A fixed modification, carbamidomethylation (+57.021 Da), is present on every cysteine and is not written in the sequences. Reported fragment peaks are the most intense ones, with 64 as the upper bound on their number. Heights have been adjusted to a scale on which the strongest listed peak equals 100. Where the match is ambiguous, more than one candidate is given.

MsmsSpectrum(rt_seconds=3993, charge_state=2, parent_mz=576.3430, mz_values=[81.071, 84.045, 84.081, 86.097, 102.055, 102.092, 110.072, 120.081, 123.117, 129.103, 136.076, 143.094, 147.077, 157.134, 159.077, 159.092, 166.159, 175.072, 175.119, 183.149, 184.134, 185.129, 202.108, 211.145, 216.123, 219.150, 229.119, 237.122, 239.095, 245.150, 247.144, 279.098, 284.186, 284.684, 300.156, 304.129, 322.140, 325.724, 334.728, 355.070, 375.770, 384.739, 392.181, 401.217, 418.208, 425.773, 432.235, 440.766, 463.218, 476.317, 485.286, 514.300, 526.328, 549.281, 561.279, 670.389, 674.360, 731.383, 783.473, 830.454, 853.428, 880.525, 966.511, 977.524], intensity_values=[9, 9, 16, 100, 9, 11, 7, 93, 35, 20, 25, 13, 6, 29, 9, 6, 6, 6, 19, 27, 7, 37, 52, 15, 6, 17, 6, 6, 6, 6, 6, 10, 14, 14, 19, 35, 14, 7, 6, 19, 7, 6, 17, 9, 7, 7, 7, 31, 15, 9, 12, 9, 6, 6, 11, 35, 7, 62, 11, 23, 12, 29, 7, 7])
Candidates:
* TGLPLGVLPER: near certain
Chemical formula: C52H90N14O15 | Precursor mass error: +0.4 ppm | Share of listed intensity explained: 24% | Bond coverage: 7 of 10 | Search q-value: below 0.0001 | Protein: Protein LTV1 homolog (Esi_0036_0088, D8LLC8) | Observed mass: 1150.671 Da
Fragment annotation:
m/z 175.119: y1+
m/z 401.217: y3+
m/z 514.300: y4+
m/z 670.389: y6+
m/z 783.473: y7+
m/z 880.525: y8+
m/z 440.766: y8++
m/z 159.077: b2+
m/z 84.045: immonium E-H2O
m/z 86.097: immonium L/I
m/z 102.055: immonium E

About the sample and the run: Sampled organism(s): Ectocarpus siliculosus. The sample: strain: Ec32; material: histones from isolated nuclei; extract: acid-extracted histones, SDS-PAGE gel band, protease digest. Protease used: trypsin. Spectra were recorded on Q Exactive HF-X using HCD fragmentation.